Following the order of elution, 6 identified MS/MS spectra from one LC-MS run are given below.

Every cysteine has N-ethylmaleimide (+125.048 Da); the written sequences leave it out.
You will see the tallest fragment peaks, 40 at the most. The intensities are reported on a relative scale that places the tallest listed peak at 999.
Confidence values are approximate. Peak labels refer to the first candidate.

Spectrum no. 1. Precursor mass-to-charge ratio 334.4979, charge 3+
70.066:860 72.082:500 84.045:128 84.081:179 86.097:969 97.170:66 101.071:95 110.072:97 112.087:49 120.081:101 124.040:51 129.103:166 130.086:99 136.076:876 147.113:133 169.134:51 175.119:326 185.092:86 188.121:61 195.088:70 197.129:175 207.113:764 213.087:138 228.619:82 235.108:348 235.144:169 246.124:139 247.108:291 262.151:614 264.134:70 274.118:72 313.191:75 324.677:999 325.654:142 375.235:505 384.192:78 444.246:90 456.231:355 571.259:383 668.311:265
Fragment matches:
- 70.07: imm P
- 72.08: imm V
- 110.07: imm H
- 112.09: imm R-NH3
- 136.08: imm Y
- 169.13: internal-VP-CO
- 175.12: y1
- 185.09: internal-PD-CO
- 195.09: internal-GH
- 197.13: internal-VP
- 207.11: a2
- 213.09: internal-PD
- 228.62: y4²⁺
- 235.11: b2
- 325.65: y6-H2O²⁺
- 384.19: y7²⁺
- 456.23: y4
- 571.26: y5
- 668.31: y6
Rank 1: AYVPDSGHR (prob. 0.99)
Molecular formula: C43H64N14O14; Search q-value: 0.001; Protein's organism: Drosophila melanogaster

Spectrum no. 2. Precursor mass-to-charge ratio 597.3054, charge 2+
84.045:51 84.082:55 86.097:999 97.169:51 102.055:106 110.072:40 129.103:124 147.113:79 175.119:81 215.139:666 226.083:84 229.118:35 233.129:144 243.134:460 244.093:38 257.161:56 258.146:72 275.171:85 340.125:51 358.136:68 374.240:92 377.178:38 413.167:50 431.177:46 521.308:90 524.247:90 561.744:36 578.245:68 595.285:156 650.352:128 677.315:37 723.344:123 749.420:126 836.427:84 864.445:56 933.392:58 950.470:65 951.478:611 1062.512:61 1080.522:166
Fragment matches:
- 84.05: imm E-H2O
- 84.08: imm K-NH3
- 86.10: imm L/I
- 102.06: imm E
- 129.10: y1-H2O
- 147.11: y1
- 215.14: a2
- 229.12: internal-VE
- 243.13: b2
- 257.16: y2-H2O
- 258.15: y2-NH3
- 275.17: y2
- 374.24: y3
- 431.18: internal-ESDV
- 521.31: y4
- 650.35: y5
- 749.42: y6
- 864.45: y7
- 951.48: y8
- 1062.51: y9-H2O
- 1080.52: y9
Rank 1: IESDVEFVQK (prob. 0.99)
Molecular formula: C53H84N12O19; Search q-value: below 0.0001

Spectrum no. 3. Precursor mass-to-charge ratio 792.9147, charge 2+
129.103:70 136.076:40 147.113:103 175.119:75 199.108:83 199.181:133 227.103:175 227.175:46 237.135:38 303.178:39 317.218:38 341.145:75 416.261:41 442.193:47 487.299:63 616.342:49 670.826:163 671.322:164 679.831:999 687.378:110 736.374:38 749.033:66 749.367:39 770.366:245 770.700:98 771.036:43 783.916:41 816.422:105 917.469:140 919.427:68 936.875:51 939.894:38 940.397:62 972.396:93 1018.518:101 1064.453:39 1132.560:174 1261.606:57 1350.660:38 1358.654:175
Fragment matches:
- 175.12: y1
- 199.11: internal-PE-CO
- 199.18: a2
- 227.10: internal-PE
- 227.18: b2
- 303.18: y2
- 341.15: internal-PEN
- 416.26: y3
- 442.19: internal-PENT
- 487.30: y4
- 616.34: y5
- 670.83: y12-H2O²⁺
- 671.32: y12-NH3²⁺
- 679.83: y12²⁺
- 687.38: y6
- 736.37: y13²⁺
- 783.92: prec-H2O²⁺
- 816.42: y7
- 917.47: y8
- 1018.52: y9
- 1132.56: y10
- 1261.61: y11
- 1358.65: y12
Rank 1: LLPENTTEAEAIQR (prob. 0.99)
Molecular formula: C67H113N19O25; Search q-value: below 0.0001

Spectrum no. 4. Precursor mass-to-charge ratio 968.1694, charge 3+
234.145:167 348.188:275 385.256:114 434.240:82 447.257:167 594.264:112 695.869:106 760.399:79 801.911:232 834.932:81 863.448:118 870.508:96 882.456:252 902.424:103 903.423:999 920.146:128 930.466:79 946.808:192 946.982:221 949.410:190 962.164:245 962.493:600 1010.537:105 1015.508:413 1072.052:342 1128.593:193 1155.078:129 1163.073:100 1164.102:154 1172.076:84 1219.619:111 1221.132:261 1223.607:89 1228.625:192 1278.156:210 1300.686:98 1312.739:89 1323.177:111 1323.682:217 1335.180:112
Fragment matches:
- 234.15: y2
- 348.19: y3
- 447.26: y4
- 695.87: b13²⁺
- 760.40: b8
- 801.91: b15²⁺
- 834.93: y14²⁺
- 882.46: y23³⁺
- 920.15: y24³⁺
- 946.98: y16²⁺
- 962.16: prec-H2O³⁺
- 962.49: prec-NH3³⁺
- 1010.54: b10
- 1015.51: y17²⁺
- 1072.05: y18²⁺
- 1128.59: y19²⁺
- 1163.07: b21-H2O²⁺
- 1164.10: y20²⁺
- 1172.08: b21²⁺
- 1219.62: b22-H2O²⁺
- 1221.13: y21²⁺
- 1228.63: b22²⁺
- 1278.16: b23²⁺
- 1300.69: y11
- 1323.18: y23²⁺
- 1323.68: y23²⁺ isotope
- 1335.18: b24²⁺
Rank 1: SGLGFNALIHSHRPDLFEYSTIVNSK (prob. 0.99)
Molecular formula: C131H200N36O39; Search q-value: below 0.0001; Protein's organism: Drosophila melanogaster
Further peaks fit a co-eluting peptide: DNNLHGFSGQTM(+15.99)NSASELIDKLEPIR (3+), giving y3 385.26, b5 594.26, y7 870.51, y11 1312.74

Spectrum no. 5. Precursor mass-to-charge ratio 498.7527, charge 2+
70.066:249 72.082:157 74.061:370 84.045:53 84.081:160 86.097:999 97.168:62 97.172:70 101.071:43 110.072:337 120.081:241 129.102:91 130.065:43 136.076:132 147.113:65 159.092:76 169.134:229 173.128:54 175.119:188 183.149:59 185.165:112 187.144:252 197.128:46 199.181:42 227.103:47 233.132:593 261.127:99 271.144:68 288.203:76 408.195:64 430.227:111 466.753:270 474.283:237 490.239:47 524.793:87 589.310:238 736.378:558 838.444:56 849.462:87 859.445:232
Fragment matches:
- 86.10: imm L/I
- 120.08: imm F
- 159.09: imm W
- 175.12: y1
- 197.13: b2-CH4SO
- 233.13: a2
- 261.13: b2
- 288.20: y2
- 408.20: b3
- 466.75: prec-CH4SO²⁺
- 474.28: y3
- 490.24: prec-NH3²⁺
- 589.31: y4
- 736.38: y5
- 849.46: y6
Rank 1: M(+15.99)LFDWLR (prob. 0.99)
Molecular formula: C47H69N11O11S; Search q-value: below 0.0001; Protein's organism: Drosophila melanogaster

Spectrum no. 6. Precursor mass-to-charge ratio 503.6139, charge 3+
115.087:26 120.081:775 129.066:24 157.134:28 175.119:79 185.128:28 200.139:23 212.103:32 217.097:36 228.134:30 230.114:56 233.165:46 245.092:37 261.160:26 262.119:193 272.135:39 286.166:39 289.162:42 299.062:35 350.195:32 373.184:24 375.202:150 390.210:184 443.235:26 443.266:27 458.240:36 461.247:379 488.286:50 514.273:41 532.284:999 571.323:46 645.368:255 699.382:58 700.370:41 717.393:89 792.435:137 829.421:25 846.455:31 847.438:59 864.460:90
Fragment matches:
- 120.08: imm F
- 157.13: internal-LA-CO
- 175.12: y1
- 185.13: internal-LA
- 200.14: internal-NL-CO
- 212.10: internal-TQ-H2O
- 228.13: internal-NL
- 230.11: internal-TQ
- 233.17: internal-FL-CO
- 245.09: b2-NH3
- 261.16: internal-FL
- 262.12: b2
- 272.14: y2-NH3
- 289.16: y2
- 373.18: y3-NH3
- 375.20: b3
- 390.21: y3
- 443.24: y4-H2O
- 461.25: y4
- 488.29: b4
- 514.27: y5-H2O
- 532.28: y5
- 571.32: b5-H2O
- 645.37: y6
- 699.38: b6-H2O
- 700.37: b6-NH3
- 717.39: b6
- 792.44: y7
- 846.46: b7-H2O
- 847.44: b7-NH3
- 864.46: b7
Rank 1: FNLLTQFLAATNR (prob. 0.99)
Molecular formula: C69H109N19O19; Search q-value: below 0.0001; Protein's organism: Drosophila melanogaster

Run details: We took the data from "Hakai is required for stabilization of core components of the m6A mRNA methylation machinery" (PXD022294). Sample: Drosophila melanogaster. Conditions of this sample: strain: S2R+; material: cells; genotype: control knockdown (lacZ dsRNA). The protease used was trypsin. Instrument: Q Exactive Plus, HCD.